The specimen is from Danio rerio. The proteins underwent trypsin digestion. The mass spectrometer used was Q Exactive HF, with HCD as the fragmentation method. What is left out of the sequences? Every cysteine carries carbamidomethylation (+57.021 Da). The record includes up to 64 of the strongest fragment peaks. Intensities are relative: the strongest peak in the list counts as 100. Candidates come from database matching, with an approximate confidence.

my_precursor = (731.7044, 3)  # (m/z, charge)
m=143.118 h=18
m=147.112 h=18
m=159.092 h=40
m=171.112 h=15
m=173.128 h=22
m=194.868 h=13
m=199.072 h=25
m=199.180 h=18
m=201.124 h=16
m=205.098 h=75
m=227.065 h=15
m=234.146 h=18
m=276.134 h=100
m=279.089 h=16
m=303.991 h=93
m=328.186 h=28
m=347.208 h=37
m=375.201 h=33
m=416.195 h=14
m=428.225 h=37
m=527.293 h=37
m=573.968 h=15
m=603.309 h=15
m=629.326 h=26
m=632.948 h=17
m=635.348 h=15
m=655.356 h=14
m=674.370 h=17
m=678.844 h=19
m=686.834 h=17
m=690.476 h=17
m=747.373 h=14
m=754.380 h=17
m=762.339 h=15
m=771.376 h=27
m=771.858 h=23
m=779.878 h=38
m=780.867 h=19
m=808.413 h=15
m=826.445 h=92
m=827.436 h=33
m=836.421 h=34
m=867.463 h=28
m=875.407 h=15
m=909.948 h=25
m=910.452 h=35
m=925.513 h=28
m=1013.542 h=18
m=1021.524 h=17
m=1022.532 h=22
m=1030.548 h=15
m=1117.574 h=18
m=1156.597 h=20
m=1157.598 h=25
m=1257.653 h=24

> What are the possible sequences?
FGAVFLWDTGSSVGEIVGHSK, probability 99%

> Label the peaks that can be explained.
m/z 147.112: y1
m/z 234.146: y2
m/z 428.225: y4
m/z 527.293: y5
m/z 826.445: y8
m/z 925.513: y9
m/z 1156.597: y12
m/z 1257.653: y13
m/z 629.326: y13²⁺
m/z 686.834: y14²⁺
m/z 779.878: y15²⁺
m/z 836.421: y16²⁺
m/z 909.948: y17²⁺
m/z 205.098: b2
m/z 276.134: b3
m/z 375.201: b4
m/z 635.348: b6
m/z 771.376: y15-NH3²⁺
m/z 347.208: a4
m/z 143.118: internal AV-CO
m/z 171.112: internal AV
m/z 159.092: imm(W)
m/z 910.452: y17²⁺ iso1
m/z 1157.598: y12 iso1

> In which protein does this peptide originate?
WD repeat domain 1 (wdr1, Q7ZVQ3), residues 127 to 147.